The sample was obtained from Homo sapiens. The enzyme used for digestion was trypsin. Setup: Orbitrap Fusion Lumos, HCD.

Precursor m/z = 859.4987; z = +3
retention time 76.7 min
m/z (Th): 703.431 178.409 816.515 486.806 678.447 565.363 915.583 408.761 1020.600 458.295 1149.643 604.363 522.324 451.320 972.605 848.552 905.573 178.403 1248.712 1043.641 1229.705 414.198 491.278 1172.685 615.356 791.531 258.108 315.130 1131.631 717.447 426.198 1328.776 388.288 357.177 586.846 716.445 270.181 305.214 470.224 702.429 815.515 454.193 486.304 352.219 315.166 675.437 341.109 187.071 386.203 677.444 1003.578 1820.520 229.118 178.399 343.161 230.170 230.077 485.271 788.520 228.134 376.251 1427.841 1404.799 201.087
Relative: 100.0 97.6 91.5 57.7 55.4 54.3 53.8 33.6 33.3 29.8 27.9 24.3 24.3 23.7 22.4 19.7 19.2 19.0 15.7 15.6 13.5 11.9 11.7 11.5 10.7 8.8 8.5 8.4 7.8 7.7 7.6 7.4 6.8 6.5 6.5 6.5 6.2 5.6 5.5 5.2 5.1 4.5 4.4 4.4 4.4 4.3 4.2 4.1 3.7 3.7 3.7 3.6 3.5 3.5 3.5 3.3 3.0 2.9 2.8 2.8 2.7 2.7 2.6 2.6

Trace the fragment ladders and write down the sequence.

Given a precursor m/z of 859.4987 and a charge of 3+, the neutral mass equals 2575.474 Da.

y series, C-terminal end first, starting from the mass of water plus a proton (19.018):
y1 451.320: +432.302 = K(+304.21)
y2 565.363: +114.043 = N
y3 678.447: +113.084 = L/I
y4 791.531: +113.084 = L/I
y5 848.552: +57.021 = G
y6 905.573: +57.021 = G
y7 1020.600: +115.027 = a mass that would fit D
y8 1149.643: +129.043 = E
y9 1248.712: +99.069 = V
y 1404.799: +156.087 = a gap, perhaps R, or G + V
Step from the final y ion to the whole peptide (MH+): 1171.68 = a gap that this step does not resolve

Take a proton (1.007) as the start and read the b series from the N-terminus:
b1 376.251: +375.244 = A with the terminal +304.21
b2 491.278: +115.027 = D
b3 604.363: +113.085 = L/I
b4 703.431: +99.068 = V
b5 816.515: +113.084 = L/I
b6 915.583: +99.068 = V
b7 972.605: +57.022 = G
b8 1043.641: +71.036 = A
b9 1172.685: +129.044 = E
b10 1229.705: +57.020 = G
b11 1328.776: +99.071 = V
b12 1427.841: +99.065 = V

Result: [+304.2071]-ADLVLVGAEGVVE[115.027 Da]GGLLNK[+304.2071], incomplete where a mass is shown. Leu and Ile weigh the same, so both are written L.

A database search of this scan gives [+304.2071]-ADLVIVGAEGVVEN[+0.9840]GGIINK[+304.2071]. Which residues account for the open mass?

115.027 Da is N[+0.9840], whose residues add up to 115.027.
Calculated mass 2575.472 Da; observed 2575.474 Da.

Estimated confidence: very strong, 99%
Fragment assignments: 703.431 b4+; 816.515 b5+; 678.447 y3+; 565.363 y2+; 915.583 b6+; 1020.600 y7+; 1149.643 y8+; 604.363 b3+; 451.320 y1+; 972.605 b7+; 848.552 y5+; 905.573 y6+; 1248.712 y9+; 1043.641 b8+; 1229.705 b10+; 491.278 b2+; 1172.685 b9+; 791.531 y4+; 258.108 int. GAE; 315.130 int. GAEG; 1131.631 y8-H2O+; 1328.776 b11+; 357.177 int. VGAE; 270.181 int. IVG; 305.214 whole tag; 675.437 a4+; 187.071 int. EG; 1003.578 y7-NH3+; 229.118 int. DL; 343.161 int. N[+0.9840]GGI; 230.077 int. N[+0.9840]GG; 788.520 a5+; 228.134 int. IN; 376.251 b1+; 1427.841 b12+; 1404.799 y11+; 201.087 int. AE